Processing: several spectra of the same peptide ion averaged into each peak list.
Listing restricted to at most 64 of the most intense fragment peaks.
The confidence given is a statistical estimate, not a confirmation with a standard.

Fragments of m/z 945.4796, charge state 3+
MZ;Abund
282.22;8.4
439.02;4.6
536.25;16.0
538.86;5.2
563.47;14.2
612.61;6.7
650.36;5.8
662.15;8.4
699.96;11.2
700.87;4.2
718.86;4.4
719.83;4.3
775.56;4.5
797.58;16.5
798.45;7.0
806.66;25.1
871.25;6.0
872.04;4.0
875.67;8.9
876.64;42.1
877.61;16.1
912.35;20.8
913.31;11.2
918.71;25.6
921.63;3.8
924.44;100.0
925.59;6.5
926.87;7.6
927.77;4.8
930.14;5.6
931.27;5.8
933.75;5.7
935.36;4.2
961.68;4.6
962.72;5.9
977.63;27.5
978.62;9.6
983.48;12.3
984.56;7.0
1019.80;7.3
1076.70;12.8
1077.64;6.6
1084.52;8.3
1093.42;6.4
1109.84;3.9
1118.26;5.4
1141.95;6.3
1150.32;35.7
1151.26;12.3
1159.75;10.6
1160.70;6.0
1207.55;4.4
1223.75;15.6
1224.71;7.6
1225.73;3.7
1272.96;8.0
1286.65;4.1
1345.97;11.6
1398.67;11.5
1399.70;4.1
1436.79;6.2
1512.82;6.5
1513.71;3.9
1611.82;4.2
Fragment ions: y2²⁺ at 282.22, y5²⁺ at 439.02, b3 at 536.25, y7²⁺ at 538.86, y2 at 563.47, b4 at 650.36, y9²⁺ at 662.15, b11²⁺ at 699.96, y10²⁺ at 718.86, y11²⁺ at 775.56, b13-H2O²⁺ or b5 at 797.58, b13²⁺ at 806.66, y5 at 876.64, y5+i at 877.61, b6 at 912.35, b6+i at 913.31, y6 at 977.63, y6+i at 978.62, b7 at 983.48, b7+i at 984.56, y7 at 1076.70, y7+i at 1077.64, b8 at 1084.52, y18²⁺ at 1150.32, y8 at 1223.75, y8+i at 1224.71, b11 at 1398.67, b11+i at 1399.70, y10 at 1436.79, b12 at 1512.82, b12+i at 1513.71, b13 at 1611.82
Rank 1: [iTRAQ4plex]-FEDNFDATSNLNVM[Oxidation]VTPTDK[iTRAQ4plex]K[iTRAQ4plex]
Match probability: 0.99
Modifications: an iTRAQ 4-plex tag on the N-terminus, oxidation on M14, an iTRAQ 4-plex tag on K20 and an iTRAQ 4-plex tag on K21 | Explained intensity: 56% | Backbone bonds with an ion: 13 of 20 | Organism: Arabidopsis thaliana

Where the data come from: Organism: Arabidopsis thaliana. Fragmentation was carried out by CID. Expect fragment mass errors of up to 0.5 m/z.